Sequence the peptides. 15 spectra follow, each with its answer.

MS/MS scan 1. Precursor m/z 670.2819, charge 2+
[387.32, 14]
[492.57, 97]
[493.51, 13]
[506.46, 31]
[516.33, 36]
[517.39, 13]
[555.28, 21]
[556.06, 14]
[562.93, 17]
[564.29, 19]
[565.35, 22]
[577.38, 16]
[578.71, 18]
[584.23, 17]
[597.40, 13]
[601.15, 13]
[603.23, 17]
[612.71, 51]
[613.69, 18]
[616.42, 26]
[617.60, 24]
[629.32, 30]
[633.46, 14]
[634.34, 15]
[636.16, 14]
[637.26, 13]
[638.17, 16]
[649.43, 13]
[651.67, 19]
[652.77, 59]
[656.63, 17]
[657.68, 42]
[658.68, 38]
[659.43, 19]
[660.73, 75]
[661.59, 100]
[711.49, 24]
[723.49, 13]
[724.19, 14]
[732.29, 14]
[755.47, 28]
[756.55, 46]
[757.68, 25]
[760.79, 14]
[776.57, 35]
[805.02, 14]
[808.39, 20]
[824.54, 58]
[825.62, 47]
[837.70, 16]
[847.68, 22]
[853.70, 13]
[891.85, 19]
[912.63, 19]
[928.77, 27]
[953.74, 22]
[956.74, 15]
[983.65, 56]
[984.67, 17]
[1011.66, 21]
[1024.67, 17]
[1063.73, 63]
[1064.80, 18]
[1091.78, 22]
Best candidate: SEVAELM(ox)DSLDD
Confidence in the match: high
Fragment ions:
  564.29 y5
  711.49 y6
  824.54 y7
  953.74 y8
  1024.67 y9
  387.32 b4
  516.33 b5
  629.32 b6
  776.57 b7
  1091.78 b10
  661.59 precursor-H2O^2+
  517.39 b5 isotope

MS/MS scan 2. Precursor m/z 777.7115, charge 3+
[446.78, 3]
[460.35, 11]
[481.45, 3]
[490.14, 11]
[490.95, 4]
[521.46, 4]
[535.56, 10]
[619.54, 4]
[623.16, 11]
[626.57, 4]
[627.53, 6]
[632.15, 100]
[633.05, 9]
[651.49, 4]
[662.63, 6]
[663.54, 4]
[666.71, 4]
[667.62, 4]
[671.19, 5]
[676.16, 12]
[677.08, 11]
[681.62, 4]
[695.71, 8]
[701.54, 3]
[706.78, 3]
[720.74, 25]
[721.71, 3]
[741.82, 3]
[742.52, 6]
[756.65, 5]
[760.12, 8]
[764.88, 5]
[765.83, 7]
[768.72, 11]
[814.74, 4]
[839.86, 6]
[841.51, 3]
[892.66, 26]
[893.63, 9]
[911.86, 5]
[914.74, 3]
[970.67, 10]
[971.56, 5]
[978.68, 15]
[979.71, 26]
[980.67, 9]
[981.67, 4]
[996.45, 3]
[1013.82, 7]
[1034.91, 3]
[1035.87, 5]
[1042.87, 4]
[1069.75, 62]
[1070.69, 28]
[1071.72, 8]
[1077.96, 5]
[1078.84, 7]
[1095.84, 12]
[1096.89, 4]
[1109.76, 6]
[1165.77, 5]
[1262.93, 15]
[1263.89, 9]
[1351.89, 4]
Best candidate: FQHPEPYAVPWSPEGVTYAR
Confidence in the match: fairly high
Fragment ions:
  892.66 y8
  979.71 y9
  1165.77 y10
  1262.93 y11
  632.15 y11^2+
  681.62 y12^2+
  970.67 b8
  1069.75 b9
  535.56 b9^2+
  720.74 b12^2+
  623.16 y11-H2O^2+
  760.12 b13-H2O^2+
  893.63 y8 isotope
  971.56 b8 isotope
  980.67 y9 isotope
  1070.69 b9 isotope
  1263.89 y11 isotope

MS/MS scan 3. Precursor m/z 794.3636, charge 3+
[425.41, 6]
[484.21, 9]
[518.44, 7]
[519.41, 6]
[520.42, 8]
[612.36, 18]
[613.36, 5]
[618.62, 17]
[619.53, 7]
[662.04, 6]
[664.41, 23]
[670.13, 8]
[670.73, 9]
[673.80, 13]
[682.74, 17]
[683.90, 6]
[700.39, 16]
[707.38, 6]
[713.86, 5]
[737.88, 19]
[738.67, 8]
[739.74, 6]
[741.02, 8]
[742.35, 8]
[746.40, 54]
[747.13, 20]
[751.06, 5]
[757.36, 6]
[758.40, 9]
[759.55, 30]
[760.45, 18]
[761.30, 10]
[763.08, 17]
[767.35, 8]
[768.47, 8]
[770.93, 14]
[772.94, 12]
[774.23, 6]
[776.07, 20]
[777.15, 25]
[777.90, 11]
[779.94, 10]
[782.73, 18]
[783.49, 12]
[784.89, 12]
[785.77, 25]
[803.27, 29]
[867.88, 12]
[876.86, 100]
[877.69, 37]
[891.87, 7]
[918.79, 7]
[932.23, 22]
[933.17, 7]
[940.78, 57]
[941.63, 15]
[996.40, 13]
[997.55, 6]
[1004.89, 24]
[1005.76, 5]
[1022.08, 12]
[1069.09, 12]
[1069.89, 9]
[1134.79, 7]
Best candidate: EDEQQFLQQSLGESQDKEDK
Confidence in the match: high
Fragment ions:
  425.41 y7^2+
  518.44 y9^2+
  618.62 y11^2+
  682.74 y12^2+
  746.40 y13^2+
  803.27 y14^2+
  876.86 y15^2+
  940.78 y16^2+
  1004.89 y17^2+
  670.13 y17^3+
  1069.09 y18^2+
  777.15 b6
  484.21 b4-H2O
  932.23 b16^2+ or y16-NH3^2+

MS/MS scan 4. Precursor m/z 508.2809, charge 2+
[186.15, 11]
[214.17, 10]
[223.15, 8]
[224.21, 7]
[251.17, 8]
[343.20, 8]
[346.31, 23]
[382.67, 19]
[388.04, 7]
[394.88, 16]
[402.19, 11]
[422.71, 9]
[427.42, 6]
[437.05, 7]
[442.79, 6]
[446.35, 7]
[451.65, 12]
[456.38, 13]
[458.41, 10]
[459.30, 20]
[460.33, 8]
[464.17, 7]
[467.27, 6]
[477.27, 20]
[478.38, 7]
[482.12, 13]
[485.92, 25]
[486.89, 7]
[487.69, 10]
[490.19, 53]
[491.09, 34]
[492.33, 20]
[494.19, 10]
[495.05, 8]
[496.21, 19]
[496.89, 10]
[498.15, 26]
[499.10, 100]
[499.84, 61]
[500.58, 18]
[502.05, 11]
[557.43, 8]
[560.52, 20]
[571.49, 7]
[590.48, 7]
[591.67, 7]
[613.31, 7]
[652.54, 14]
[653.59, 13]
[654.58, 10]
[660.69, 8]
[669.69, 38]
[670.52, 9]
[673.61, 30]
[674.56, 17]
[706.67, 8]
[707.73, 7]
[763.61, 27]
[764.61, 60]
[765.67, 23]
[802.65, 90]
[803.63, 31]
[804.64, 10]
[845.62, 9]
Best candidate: NVELTIGNR
Confidence in the match: high
Fragment ions:
  346.31 y3
  459.30 y4
  560.52 y5
  673.61 y6
  802.65 y7
  451.65 y8^2+
  214.17 b2
  343.20 b3
  456.38 b4
  557.43 b5
  652.54 b6-H2O
  186.15 a2
  499.10 precursor-H2O^2+
  460.33 y4 isotope
  803.63 y7 isotope

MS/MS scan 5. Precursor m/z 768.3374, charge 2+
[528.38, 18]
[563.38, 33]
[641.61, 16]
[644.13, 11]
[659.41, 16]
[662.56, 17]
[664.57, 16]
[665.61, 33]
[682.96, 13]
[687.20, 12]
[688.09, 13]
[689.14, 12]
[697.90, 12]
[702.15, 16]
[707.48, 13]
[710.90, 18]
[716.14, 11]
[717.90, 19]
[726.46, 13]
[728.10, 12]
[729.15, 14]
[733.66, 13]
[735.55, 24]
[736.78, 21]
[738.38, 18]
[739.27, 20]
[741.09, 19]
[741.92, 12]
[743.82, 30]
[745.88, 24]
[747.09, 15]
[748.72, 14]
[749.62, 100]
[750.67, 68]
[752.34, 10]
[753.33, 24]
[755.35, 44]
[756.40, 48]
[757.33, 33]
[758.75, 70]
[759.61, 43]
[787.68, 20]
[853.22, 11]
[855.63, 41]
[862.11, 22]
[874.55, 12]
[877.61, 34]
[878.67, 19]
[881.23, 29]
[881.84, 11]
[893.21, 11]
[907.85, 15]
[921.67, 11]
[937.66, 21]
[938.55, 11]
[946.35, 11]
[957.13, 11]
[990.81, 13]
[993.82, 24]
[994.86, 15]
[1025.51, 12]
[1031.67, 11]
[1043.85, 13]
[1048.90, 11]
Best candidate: EADDDLQSVQEMR
Confidence in the match: fairly high
Fragment ions:
  563.38 y4
  662.56 y5
  749.62 y6
  877.61 y7
  990.81 y8
  659.41 b6
  874.55 b8
  528.38 b5-H2O
  878.67 y7 isotope

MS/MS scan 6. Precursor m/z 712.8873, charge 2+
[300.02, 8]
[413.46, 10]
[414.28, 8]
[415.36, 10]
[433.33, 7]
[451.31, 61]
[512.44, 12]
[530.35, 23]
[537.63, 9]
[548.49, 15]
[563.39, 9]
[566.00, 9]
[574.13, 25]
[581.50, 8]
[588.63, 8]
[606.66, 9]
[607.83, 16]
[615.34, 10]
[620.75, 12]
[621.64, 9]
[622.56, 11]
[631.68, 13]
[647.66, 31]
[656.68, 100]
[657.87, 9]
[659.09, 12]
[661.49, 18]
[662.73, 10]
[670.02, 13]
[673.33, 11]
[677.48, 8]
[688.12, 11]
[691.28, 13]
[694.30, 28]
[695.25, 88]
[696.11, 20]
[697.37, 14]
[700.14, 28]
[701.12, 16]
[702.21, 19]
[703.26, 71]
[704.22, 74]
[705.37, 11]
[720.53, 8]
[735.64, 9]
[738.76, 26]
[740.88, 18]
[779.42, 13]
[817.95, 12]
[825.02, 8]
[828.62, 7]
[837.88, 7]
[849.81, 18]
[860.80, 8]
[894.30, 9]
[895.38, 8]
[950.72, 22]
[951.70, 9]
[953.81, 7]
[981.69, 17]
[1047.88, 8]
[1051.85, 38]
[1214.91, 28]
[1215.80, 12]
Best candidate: IPYTTEIFELAK
Confidence in the match: high
Fragment ions:
  720.53 y6
  849.81 y7
  950.72 y8
  1051.85 y9
  1214.91 y10
  656.68 y11^2+
  647.66 y11-H2O^2+
  548.49 a5
  677.48 a6
  704.22 precursor-H2O^2+
  951.70 y8 isotope
  1215.80 y10 isotope

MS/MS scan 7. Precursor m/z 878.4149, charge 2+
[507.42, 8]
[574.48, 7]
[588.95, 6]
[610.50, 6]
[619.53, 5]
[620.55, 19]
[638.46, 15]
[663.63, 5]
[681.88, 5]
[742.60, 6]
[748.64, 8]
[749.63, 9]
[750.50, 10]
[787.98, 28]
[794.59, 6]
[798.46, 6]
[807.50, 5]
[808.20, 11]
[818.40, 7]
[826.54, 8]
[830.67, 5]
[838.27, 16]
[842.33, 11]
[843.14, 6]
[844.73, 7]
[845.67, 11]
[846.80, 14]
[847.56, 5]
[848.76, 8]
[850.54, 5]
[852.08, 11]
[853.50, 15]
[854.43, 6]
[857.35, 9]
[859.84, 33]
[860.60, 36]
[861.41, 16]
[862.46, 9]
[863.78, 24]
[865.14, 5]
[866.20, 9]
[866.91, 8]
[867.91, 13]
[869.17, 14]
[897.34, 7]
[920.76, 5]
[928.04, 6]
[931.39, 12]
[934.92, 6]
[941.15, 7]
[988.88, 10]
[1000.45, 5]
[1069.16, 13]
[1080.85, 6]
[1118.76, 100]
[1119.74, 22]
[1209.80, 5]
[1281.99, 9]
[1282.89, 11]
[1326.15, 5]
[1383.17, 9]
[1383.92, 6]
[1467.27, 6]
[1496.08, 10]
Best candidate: LM(ox)LTYPAAESSGENTR
Confidence in the match: fairly high
Fragment ions:
  663.63 y6
  750.50 y7
  1118.76 y11
  1281.99 y12
  1496.08 y14
  748.64 y14^2+
  638.46 b5
  620.55 b5-H2O
  859.84 b8-H2O
  610.50 a5
  1209.80 a12
  1119.74 y11 isotope

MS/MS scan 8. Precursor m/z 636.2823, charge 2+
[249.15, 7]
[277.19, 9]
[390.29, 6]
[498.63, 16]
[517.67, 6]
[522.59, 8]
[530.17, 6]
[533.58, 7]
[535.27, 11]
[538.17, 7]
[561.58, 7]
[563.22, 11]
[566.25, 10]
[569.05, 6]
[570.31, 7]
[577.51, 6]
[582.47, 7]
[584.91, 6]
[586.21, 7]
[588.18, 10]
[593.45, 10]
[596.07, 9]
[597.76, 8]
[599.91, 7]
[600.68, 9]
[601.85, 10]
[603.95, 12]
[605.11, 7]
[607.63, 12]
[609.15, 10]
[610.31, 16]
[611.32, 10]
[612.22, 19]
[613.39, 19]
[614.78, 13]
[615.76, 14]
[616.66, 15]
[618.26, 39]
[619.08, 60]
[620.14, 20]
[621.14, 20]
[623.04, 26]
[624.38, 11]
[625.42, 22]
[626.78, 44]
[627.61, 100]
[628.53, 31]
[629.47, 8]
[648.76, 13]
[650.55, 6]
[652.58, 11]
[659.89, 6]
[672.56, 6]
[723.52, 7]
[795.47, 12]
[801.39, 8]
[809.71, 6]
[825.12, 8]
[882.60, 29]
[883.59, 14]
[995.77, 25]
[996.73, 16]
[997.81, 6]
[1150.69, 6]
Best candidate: FELSM(ox)SNGNEK
Confidence in the match: high
Fragment ions:
  561.58 y5
  648.76 y6
  795.47 y7
  995.77 y9
  498.63 y9^2+
  563.22 y10^2+
  277.19 b2
  624.38 b5
  882.60 y8 or b8
  627.61 precursor-H2O^2+

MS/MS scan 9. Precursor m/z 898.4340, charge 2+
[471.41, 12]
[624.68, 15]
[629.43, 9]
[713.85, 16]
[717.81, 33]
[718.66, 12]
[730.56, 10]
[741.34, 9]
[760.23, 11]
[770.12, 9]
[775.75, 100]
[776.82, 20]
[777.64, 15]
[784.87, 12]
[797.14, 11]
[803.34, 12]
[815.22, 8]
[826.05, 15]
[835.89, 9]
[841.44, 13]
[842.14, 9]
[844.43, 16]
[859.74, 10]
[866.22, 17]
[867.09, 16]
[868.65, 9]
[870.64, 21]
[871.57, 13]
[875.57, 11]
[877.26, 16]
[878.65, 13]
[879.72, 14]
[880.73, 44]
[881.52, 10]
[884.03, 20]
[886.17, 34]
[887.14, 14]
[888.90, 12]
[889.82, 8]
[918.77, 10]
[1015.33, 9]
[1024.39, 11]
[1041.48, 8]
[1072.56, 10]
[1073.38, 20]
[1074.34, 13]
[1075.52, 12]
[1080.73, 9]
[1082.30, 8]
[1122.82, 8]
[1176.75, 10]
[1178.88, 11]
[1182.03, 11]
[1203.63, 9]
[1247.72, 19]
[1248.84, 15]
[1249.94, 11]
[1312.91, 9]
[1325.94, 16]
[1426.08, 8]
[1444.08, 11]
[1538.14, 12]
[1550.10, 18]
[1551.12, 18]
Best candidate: M(ox)VPEFEEAAFSAPLNK
Confidence in the match: fairly high
Fragment ions:
  471.41 y4
  918.77 y9
  1176.75 y11
  1550.10 y14
  775.75 y14^2+
  878.65 b7
  1325.94 b12
  1551.12 y14 isotope

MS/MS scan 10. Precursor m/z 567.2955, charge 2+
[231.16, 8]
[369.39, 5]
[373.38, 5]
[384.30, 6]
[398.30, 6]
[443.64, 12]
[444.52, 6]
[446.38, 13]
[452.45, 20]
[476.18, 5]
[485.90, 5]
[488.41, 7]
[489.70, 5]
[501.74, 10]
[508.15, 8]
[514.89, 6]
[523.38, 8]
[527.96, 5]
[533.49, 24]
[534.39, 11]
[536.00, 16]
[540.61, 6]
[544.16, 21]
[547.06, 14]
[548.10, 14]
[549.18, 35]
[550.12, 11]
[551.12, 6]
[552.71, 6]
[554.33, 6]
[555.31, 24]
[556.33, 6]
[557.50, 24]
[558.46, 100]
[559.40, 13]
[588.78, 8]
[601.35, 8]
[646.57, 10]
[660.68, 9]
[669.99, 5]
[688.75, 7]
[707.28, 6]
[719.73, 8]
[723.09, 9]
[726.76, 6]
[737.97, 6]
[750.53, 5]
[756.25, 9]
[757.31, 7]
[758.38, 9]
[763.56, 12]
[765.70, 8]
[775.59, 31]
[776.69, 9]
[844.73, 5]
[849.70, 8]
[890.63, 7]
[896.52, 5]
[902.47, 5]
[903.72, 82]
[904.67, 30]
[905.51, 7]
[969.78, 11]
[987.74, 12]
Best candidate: TEQELSWLK
Confidence in the match: high
Fragment ions:
  446.38 y3
  533.49 y4
  646.57 y5
  775.59 y6
  903.72 y7
  452.45 y7^2+
  231.16 b2
  488.41 b4
  601.35 b5
  987.74 b8
  558.46 precursor-H2O^2+
  534.39 y4 isotope
  776.69 y6 isotope
  904.67 y7 isotope

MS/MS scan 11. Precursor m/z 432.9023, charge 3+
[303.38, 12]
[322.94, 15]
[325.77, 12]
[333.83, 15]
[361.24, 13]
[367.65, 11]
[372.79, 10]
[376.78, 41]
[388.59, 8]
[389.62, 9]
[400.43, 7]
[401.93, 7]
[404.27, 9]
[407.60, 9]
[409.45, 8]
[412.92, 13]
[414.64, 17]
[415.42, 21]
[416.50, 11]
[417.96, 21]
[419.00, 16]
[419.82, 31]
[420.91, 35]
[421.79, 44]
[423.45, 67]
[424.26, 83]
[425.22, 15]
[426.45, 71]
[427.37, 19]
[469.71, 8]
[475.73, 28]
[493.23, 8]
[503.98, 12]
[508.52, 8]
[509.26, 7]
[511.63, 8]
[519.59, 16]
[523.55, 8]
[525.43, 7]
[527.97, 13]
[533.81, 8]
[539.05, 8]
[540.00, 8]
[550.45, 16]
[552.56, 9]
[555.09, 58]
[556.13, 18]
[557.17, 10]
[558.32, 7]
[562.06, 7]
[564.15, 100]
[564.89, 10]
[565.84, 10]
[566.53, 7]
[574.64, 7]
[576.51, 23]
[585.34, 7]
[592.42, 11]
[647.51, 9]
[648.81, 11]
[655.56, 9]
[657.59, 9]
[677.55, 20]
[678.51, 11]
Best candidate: AVDHVQAGTSALK
Confidence in the match: high
Fragment ions:
  576.51 y6
  647.51 y7
  388.59 y8^2+
  564.15 y11^2+
  423.45 b4
  400.43 y4-H2O
  519.59 y5 or b11^2+

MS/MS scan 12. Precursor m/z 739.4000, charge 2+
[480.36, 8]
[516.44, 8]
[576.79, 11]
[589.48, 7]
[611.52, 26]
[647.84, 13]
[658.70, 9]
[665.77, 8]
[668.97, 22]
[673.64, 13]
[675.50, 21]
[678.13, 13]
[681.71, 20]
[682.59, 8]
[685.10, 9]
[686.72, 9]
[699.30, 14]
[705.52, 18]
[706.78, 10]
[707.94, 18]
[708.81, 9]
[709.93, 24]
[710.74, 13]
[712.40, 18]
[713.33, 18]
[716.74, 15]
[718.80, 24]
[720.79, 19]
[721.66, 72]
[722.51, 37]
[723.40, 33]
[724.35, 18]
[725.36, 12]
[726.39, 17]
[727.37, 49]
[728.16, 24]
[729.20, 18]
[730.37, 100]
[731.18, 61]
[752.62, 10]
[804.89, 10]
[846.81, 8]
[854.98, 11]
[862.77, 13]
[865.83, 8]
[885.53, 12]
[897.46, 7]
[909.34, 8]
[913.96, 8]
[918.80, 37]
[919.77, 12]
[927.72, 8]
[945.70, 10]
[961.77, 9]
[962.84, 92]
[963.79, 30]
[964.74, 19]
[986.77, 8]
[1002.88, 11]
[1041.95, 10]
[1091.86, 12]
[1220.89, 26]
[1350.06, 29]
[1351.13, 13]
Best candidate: KEEEPIYLSITR
Confidence in the match: high
Fragment ions:
  589.48 y5
  752.62 y6
  865.83 y7
  962.84 y8
  1091.86 y9
  1220.89 y10
  1350.06 y11
  516.44 b4
  726.39 b6
  1002.88 b8
  945.70 y8-NH3
  730.37 precursor-H2O^2+
  963.79 y8 isotope
  1351.13 y11 isotope

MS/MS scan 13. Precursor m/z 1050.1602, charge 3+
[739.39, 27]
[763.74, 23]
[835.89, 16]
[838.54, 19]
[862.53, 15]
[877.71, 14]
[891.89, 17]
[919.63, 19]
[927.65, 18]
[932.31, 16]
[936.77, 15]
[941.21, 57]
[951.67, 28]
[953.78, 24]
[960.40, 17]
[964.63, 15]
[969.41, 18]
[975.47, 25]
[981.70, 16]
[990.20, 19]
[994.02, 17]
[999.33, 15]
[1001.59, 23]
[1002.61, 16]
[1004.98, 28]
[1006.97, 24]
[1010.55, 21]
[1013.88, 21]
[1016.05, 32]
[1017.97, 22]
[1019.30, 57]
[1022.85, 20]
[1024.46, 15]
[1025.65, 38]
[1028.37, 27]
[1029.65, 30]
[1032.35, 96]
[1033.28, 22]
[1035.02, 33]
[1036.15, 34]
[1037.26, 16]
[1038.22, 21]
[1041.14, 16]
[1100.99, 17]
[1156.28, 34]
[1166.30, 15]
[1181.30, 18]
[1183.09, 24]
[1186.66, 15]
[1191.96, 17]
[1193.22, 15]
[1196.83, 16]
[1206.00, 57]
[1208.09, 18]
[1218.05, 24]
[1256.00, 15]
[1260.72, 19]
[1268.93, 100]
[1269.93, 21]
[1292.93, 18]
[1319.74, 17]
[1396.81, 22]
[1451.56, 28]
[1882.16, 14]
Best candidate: RYPSGYQVELVDSEEQPGYLVSDSSDTK
Confidence in the match: fairly high
Fragment ions:
  739.39 y7
  838.54 y8
  1268.93 y12
  1396.81 y13
  763.74 y14^2+
  1035.02 y19^2+
  1292.93 b11
  941.21 b16^2+
  1156.28 b20^2+
  1206.00 b21^2+
  1451.56 b26^2+
  932.31 b16-H2O^2+
  1196.83 b21-H2O^2+
  951.67 y9 or b8
  1269.93 y12 isotope

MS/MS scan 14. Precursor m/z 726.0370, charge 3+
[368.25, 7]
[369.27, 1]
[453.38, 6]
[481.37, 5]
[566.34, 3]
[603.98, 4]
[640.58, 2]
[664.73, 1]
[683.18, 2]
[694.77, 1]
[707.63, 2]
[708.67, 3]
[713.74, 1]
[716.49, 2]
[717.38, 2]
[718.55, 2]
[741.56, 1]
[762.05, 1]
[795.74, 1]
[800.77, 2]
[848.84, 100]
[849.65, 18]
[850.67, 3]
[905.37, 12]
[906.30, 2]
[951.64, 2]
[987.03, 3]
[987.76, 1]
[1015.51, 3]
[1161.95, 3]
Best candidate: FGYLPYAPEVEEHAIEAIK
Confidence in the match: fairly high
Fragment ions:
  848.84 y15^2+
  566.34 y15^3+
  905.37 y16^2+
  603.98 y16^3+
  368.25 b3
  481.37 b4
  453.38 a4
  369.27 b3 isotope

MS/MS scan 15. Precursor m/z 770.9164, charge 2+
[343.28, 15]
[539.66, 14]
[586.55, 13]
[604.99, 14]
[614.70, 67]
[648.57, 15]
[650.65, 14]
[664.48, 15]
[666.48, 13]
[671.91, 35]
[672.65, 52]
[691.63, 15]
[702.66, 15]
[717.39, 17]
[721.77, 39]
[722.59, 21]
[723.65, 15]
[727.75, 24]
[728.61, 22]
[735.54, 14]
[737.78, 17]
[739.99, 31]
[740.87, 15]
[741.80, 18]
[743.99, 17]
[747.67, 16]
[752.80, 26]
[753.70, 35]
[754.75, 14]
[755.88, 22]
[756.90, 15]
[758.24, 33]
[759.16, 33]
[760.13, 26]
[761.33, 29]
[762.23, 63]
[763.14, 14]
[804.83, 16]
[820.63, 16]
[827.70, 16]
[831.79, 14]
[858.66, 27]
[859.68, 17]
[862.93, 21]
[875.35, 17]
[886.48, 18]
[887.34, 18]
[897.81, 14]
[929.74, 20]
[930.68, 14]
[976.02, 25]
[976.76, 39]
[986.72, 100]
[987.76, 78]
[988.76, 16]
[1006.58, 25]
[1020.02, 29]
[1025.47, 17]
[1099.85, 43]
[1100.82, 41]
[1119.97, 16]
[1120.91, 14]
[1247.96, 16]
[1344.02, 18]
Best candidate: VVDGAIGAHWLGAFK
Confidence in the match: high
Fragment ions:
  858.66 y7
  929.74 y8
  986.72 y9
  1099.85 y10
  614.70 y12^2+
  671.91 y13^2+
  820.63 b9
  1006.58 b10
  1247.96 b13
  343.28 a4
  721.77 y14^2+ or y6
  762.23 precursor-H2O^2+
  859.68 y7 isotope
  930.68 y8 isotope
  987.76 y9 isotope

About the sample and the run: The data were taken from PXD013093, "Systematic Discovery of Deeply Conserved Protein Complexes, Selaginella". Origin (species): Selaginella moellendorffii. The proteins underwent trypsin digestion. The instrument was Orbitrap Fusion Lumos. Expect fragment mass errors of up to 0.5 m/z.